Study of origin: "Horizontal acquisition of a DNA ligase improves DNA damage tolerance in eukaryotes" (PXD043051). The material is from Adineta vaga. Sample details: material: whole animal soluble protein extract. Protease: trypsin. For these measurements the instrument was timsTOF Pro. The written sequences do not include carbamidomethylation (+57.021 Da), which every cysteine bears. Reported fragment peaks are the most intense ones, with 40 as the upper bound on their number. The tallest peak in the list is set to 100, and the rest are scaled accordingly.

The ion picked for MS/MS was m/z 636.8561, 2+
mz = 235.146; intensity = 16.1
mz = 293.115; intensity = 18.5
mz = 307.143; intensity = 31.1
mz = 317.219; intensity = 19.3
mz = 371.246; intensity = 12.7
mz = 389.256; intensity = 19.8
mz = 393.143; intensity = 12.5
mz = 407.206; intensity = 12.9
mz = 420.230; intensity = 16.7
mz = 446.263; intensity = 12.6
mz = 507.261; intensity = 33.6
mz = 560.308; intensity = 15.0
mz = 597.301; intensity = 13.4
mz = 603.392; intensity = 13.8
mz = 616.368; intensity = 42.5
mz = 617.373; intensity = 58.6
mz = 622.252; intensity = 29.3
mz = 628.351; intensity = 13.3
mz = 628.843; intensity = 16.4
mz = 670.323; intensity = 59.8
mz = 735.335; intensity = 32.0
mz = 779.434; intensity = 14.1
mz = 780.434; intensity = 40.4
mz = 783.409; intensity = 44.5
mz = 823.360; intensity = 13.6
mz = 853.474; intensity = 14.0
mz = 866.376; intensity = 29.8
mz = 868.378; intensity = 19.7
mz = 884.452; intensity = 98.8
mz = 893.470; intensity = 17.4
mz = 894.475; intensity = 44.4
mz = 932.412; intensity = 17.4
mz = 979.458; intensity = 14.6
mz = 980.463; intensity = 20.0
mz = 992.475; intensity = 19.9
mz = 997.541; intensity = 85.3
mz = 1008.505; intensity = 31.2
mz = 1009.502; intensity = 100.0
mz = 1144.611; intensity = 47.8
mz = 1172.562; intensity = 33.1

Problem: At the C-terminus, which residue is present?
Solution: Lysine, i.e. K.

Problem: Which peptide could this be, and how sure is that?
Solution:
#1 KFITLYSLCK | 99%

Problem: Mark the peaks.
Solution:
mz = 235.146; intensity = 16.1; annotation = ?
mz = 293.115; intensity = 18.5; annotation = ?
mz = 307.143; intensity = 31.1; annotation = y2
mz = 317.219; intensity = 19.3; annotation = ?
mz = 371.246; intensity = 12.7; annotation = b3-H2O
mz = 389.256; intensity = 19.8; annotation = b3
mz = 393.143; intensity = 12.5; annotation = ?
mz = 407.206; intensity = 12.9; annotation = ?
mz = 420.230; intensity = 16.7; annotation = y3
mz = 446.263; intensity = 12.6; annotation = ?
mz = 507.261; intensity = 33.6; annotation = y4
mz = 560.308; intensity = 15.0; annotation = ?
mz = 597.301; intensity = 13.4; annotation = ?
mz = 603.392; intensity = 13.8; annotation = b5
mz = 616.368; intensity = 42.5; annotation = ?
mz = 617.373; intensity = 58.6; annotation = ?
mz = 622.252; intensity = 29.3; annotation = ?
mz = 628.351; intensity = 13.3; annotation = precursor-NH3^2
mz = 628.843; intensity = 16.4; annotation = ?
mz = 670.323; intensity = 59.8; annotation = y5
mz = 735.335; intensity = 32.0; annotation = ?
mz = 779.434; intensity = 14.1; annotation = ?
mz = 780.434; intensity = 40.4; annotation = ?
mz = 783.409; intensity = 44.5; annotation = y6
mz = 823.360; intensity = 13.6; annotation = ?
mz = 853.474; intensity = 14.0; annotation = b7
mz = 866.376; intensity = 29.8; annotation = ?
mz = 868.378; intensity = 19.7; annotation = ?
mz = 884.452; intensity = 98.8; annotation = y7
mz = 893.470; intensity = 17.4; annotation = ?
mz = 894.475; intensity = 44.4; annotation = ?
mz = 932.412; intensity = 17.4; annotation = ?
mz = 979.458; intensity = 14.6; annotation = ?
mz = 980.463; intensity = 20.0; annotation = ?
mz = 992.475; intensity = 19.9; annotation = ?
mz = 997.541; intensity = 85.3; annotation = y8
mz = 1008.505; intensity = 31.2; annotation = ?
mz = 1009.502; intensity = 100.0; annotation = ?
mz = 1144.611; intensity = 47.8; annotation = y9
mz = 1172.562; intensity = 33.1; annotation = ?
Further peaks fit a co-eluting peptide: VYDNYGLEGLK, charge 2, m/z 635.82; its peaks: 317.219 = y3 | 446.263 = y4 | 616.368 = y6 | 779.434 = y7 | 893.470 = y8 | 1008.505 = y9